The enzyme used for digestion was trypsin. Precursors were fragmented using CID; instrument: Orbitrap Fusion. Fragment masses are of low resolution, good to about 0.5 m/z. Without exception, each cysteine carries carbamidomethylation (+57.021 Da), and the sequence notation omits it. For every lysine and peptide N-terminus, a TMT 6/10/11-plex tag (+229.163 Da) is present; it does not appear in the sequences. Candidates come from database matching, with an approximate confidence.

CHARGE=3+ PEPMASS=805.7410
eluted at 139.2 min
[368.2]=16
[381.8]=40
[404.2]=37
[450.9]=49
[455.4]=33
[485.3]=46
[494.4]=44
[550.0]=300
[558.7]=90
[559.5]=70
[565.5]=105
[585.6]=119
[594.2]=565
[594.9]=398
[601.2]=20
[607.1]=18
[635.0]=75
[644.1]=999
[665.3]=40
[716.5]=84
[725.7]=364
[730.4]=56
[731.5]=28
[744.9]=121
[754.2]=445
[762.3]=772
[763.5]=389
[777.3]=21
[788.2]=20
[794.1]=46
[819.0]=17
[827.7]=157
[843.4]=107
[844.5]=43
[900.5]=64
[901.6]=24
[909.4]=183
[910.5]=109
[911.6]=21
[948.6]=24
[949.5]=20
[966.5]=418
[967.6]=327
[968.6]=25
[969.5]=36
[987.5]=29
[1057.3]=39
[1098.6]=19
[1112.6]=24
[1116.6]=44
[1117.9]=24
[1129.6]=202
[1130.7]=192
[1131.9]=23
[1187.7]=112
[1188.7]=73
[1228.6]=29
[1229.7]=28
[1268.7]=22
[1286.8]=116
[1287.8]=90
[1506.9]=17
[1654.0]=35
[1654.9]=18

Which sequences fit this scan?
1. IEEELGSEAVYGFPAW(+3.99)TQR (prob. 0.85)

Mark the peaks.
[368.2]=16 none
[381.8]=40 y6 2+
[404.2]=37 y3
[450.9]=49 none
[455.4]=33 y7 2+
[485.3]=46 none
[494.4]=44 none
[550.0]=300 none
[558.7]=90 b8 2+
[559.5]=70 none
[565.5]=105 y9 2+
[585.6]=119 b9-H2O 2+
[594.2]=565 y4
[594.9]=398 none
[601.2]=20 b3
[607.1]=18 none
[635.0]=75 b10-H2O 2+
[644.1]=999 b10 2+
[665.3]=40 y5
[716.5]=84 b11-H2O 2+
[725.7]=364 b11 2+
[730.4]=56 b4
[731.5]=28 b4 isotope
[744.9]=121 b12-H2O 2+
[754.2]=445 b12 2+
[762.3]=772 y6
[763.5]=389 y6 isotope
[777.3]=21 none
[788.2]=20 none
[794.1]=46 none
[819.0]=17 none
[827.7]=157 b13 2+
[843.4]=107 b5 or y15 2+
[844.5]=43 none
[900.5]=64 b6
[901.6]=24 b6 isotope
[909.4]=183 y7
[910.5]=109 y7 isotope
[911.6]=21 none
[948.6]=24 y8-H2O
[949.5]=20 none
[966.5]=418 y8
[967.6]=327 y8 isotope
[968.6]=25 none
[969.5]=36 b7-H2O
[987.5]=29 b7
[1057.3]=39 b17 2+
[1098.6]=19 none
[1112.6]=24 none
[1116.6]=44 b8
[1117.9]=24 none
[1129.6]=202 y9
[1130.7]=192 none
[1131.9]=23 none
[1187.7]=112 b9
[1188.7]=73 b9 isotope
[1228.6]=29 y10
[1229.7]=28 y10 isotope
[1268.7]=22 b10-H2O
[1286.8]=116 b10
[1287.8]=90 b10 isotope
[1506.9]=17 b12
[1654.0]=35 none
[1654.9]=18 none

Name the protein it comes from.
phosphopyruvate hydratase (PAPYR_1396, A0SNX4), residues 417 to 435.

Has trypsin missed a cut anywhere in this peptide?
Missed sites: 0.

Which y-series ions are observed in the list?
y3, y4, y5, y6, y7, y8, y9 and y10.

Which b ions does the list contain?
b3, b4, b6, b7, b8, b9, b10, b11, b12, b13 and b17.